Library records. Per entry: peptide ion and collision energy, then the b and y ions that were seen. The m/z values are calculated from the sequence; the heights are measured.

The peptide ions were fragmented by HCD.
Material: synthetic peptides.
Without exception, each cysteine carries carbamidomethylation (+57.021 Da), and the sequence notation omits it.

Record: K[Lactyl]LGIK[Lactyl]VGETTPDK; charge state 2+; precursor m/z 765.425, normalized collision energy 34
[147.113,62] <y1>
[262.140,5] <y2>
[314.207,47] <b2>
[359.193,61] <y3>
[371.229,68] <b3>
[460.240,10] <y4>
[484.313,12] <b4>
[665.367,10] <y12 2+>
[747.352,44] <y7>
[846.420,34] <y8>
[1046.536,48] <y9>
[1216.642,100] <y11>
[1329.726,11] <y12>

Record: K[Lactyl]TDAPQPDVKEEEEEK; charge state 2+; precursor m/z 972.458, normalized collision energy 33
[147.113,6] <y1>
[276.155,9] <y2>
[302.171,25] <b2>
[405.198,4] <y3>
[417.198,75] <b3>
[488.235,34] <b4>
[510.248,1] <y8 2+>
[534.241,8] <y4>
[567.762,1] <y9 2+>
[585.288,4] <b5>
[616.288,5] <y10 2+>
[641.320,1] <b11 2+>
[663.283,10] <y5>
[680.317,3] <y11 2+>
[713.346,7] <b6>
[728.844,14] <y12 2+>
[764.362,13] <y13 2+>
[770.362,1] <b13 2+>
[792.326,14] <y6>
[821.876,4] <y14 2+>
[834.884,1] <b14 2+>
[872.400,3] <y15 2+>
[920.421,19] <y7>
[925.426,2] <b8>
[1019.489,24] <y8>
[1024.495,3] <b9>
[1134.516,5] <y9>
[1231.569,100] <y10>
[1281.632,2] <b11>
[1359.627,3] <y11>
[1410.675,2] <b12>
[1456.680,67] <y12>
[1527.717,9] <y13>
[1539.717,2] <b13>
[1642.744,7] <y14>
[1668.760,2] <b14>
[1743.792,2] <y15>
[1797.802,1] <b15>

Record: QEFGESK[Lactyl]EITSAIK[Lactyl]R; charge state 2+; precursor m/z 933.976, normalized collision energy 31
[175.119,73] <y1>
[258.108,48] <b2>
[375.235,37] <y2>
[405.177,24] <b3>
[488.319,16] <y3>
[559.356,25] <y4>
[591.241,13] <b5>
[595.343,11] <y9 2+>
[611.285,2] <b10 2+>
[646.388,45] <y5>
[678.273,4] <b6>
[747.436,100] <y6>
[805.425,6] <y13 2+>
[860.520,56] <y7>
[989.563,78] <y8>
[1007.432,5] <b8>
[1189.679,29] <y9>
[1276.711,55] <y10>
[1308.595,1] <b11>
[1405.753,12] <y11>
[1462.775,36] <y12>
[1609.843,22] <y13>

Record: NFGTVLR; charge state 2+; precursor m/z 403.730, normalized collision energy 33
[175.119,100] <y1>
[262.119,6] <b2>
[288.203,18] <y2>
[387.271,16] <y3>
[488.319,19] <y4>
[545.341,94] <y5>
[692.409,11] <y6>

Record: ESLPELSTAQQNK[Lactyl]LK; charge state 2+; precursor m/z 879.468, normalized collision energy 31
[147.113,46] <y1>
[217.082,36] <b2>
[260.197,19] <y2>
[330.166,11] <b3>
[427.219,25] <b4>
[460.313,14] <y3>
[545.299,1] <y9 2+>
[556.261,12] <b5>
[574.356,22] <y4>
[601.841,9] <y10 2+>
[666.362,1] <y11 2+>
[669.345,3] <b6>
[702.414,13] <y5>
[714.888,89] <y12 2+>
[771.430,11] <y13 2+>
[806.415,2] <b14 2+>
[830.473,56] <y6>
[901.510,41] <y7>
[928.462,1] <b9>
[1002.558,62] <y8>
[1056.521,2] <b10>
[1089.590,100] <y9>
[1184.579,2] <b11>
[1202.674,34] <y10>
[1331.717,32] <y11>
[1428.769,63] <y12>
[1541.853,1] <y13>

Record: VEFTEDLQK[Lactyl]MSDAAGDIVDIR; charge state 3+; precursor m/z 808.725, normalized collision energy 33
[175.119,99] <y1>
[229.118,60] <b2>
[288.203,100] <y2>
[615.382,17] <y5>
[787.431,49] <y7>
[858.468,27] <y8>
[929.505,19] <y9>
[1044.532,14] <y10>
[1131.564,27] <y11>
[1262.604,34] <y12>